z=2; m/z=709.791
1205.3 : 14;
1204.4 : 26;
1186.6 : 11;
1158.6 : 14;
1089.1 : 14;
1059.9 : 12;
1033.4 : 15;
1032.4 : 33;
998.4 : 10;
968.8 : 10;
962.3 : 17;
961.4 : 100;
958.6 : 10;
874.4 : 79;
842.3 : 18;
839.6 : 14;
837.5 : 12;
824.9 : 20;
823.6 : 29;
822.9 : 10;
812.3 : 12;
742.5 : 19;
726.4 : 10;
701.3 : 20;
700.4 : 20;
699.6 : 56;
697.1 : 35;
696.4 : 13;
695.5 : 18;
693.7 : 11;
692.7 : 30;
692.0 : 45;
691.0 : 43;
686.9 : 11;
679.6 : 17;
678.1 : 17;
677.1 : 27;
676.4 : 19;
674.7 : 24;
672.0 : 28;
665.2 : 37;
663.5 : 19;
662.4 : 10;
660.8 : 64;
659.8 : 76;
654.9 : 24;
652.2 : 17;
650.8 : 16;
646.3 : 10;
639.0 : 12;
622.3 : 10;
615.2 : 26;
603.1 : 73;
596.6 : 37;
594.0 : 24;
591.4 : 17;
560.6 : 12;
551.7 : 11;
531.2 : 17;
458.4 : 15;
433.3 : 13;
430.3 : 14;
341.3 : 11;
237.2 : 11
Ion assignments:
ion	m/z
y4	433.3
y7	874.4
y8	961.4
y9	1032.4
y11	1204.4
y11++	603.1
a5	430.3
y8 isotope	962.3
y9 isotope	1033.4
y11 isotope	1205.3
What it could be:
#1 VDN(deam)GASYDYGDNK	near certain
PTMs: deamidation on N3 | Formula: C59H83N15O26 | Calculated mass: 1417.5634 Da | Share of listed intensity explained: 25% | Bonds covered: 5 of 12 | Measured neutral mass: 1417.567 Da

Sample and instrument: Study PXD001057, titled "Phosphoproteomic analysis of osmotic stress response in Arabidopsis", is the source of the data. The origin of the sample is Arabidopsis thaliana. Recorded for this sample: strain: Columbia-0; genotype: wild type; time: 10 d growth, 5 min treatment; medium: modified Murashige and Skoog liquid medium with 1% sucrose; extract: soluble fraction, phosphopeptides enriched by TiO2; fraction: SCX fraction 8. The mass spectrometer was LTQ Orbitrap. MS2 resolution: low (0.5 m/z tolerance).